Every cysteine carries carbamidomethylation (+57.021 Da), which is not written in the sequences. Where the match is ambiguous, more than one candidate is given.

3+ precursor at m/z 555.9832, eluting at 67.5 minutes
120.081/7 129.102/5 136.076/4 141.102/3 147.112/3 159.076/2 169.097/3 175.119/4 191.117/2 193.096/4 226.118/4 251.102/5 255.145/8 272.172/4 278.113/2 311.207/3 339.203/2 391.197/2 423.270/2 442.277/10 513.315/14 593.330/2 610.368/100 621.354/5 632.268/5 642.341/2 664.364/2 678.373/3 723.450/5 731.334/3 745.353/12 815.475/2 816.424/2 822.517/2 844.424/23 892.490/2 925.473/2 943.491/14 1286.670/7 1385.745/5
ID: AMDKADIVVIPAGLPR (confident)
Precursor error: -0.4 ppm | Protein match: Malate dehydrogenase (Mdh2b, Q8T412) | Protein positions: 92-107 | Observed mass: 1664.928 Da
Explained peaks: 141.102 -> internal PA-CO, 169.097 -> internal PA, 175.119 -> y1, 226.118 -> internal PAG, 255.145 -> y2-NH3, 272.172 -> y2, 339.203 -> internal IPAG, 442.277 -> y4, 513.315 -> y5, 610.368 -> y6, 632.268 -> b6, 723.450 -> y7, 745.353 -> b7, 816.424 -> a8, 822.517 -> y8, 844.424 -> b8, 925.473 -> b9-H2O, 943.491 -> b9

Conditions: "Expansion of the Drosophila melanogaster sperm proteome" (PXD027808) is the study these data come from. Sample species: Drosophila melanogaster. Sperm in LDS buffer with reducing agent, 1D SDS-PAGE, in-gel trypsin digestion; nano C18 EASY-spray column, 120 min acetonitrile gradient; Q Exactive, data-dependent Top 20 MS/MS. Conditions of this sample: strain: w1118; material: sperm from seminal vesicles; time: 7 days old; medium: cornmeal medium. Enzymatic digestion was performed using trypsin. The mass spectrometer was Q Exactive.